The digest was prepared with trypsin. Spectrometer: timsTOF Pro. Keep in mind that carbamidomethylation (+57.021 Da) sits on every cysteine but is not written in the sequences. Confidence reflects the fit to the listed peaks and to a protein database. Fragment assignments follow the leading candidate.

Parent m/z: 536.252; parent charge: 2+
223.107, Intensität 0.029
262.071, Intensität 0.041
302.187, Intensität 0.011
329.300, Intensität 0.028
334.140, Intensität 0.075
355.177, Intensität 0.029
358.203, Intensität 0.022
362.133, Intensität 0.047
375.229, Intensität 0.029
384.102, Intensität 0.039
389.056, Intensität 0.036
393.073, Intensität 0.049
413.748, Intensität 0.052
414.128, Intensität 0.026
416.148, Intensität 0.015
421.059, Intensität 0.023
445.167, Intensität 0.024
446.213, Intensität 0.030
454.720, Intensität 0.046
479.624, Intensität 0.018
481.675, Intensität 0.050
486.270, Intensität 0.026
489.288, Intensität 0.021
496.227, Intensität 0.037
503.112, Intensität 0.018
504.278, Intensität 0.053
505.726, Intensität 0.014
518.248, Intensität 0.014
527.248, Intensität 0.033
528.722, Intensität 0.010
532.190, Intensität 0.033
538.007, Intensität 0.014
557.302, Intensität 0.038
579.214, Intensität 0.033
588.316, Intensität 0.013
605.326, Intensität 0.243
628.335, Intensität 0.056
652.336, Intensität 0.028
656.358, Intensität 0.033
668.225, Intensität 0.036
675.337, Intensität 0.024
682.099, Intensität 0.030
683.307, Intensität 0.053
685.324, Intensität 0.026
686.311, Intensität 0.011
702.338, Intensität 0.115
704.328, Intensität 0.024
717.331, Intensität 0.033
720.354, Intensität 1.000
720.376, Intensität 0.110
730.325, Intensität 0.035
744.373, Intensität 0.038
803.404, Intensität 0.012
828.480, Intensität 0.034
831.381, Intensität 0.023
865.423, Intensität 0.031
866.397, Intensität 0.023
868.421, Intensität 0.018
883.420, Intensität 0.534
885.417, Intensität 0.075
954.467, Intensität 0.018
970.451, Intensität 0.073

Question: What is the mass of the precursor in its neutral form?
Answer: Result 1070.489 Da; calc: (m/z − 1.00728) × 2.

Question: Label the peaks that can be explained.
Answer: 504.278: y4, 605.326: y5 +T, 720.354: y6 +N[Deamidated], 883.420: y7 +Y, 970.451: y8 +S, 486.270: y4-H2O, 702.338: y6-H2O, 866.397: y7-NH3, 334.140: b3-H2O, 527.248: precursor-H2O 2+

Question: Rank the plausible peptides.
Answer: TSYN[Deamidated]TELSR (prob. 99%)

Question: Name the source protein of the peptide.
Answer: OmpA-OmpF porin, OOP family (SAMN05444388_104169, A0A1M6V170), residues 362 to 370.

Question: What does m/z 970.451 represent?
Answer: m/z: 970.451 | Ion: y8 | Description: the last 8 residues (SYNTELSR), charge 1+

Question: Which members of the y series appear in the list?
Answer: y4, y5, y6, y7 and y8.

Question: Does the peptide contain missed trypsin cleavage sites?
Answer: Missed sites: 0.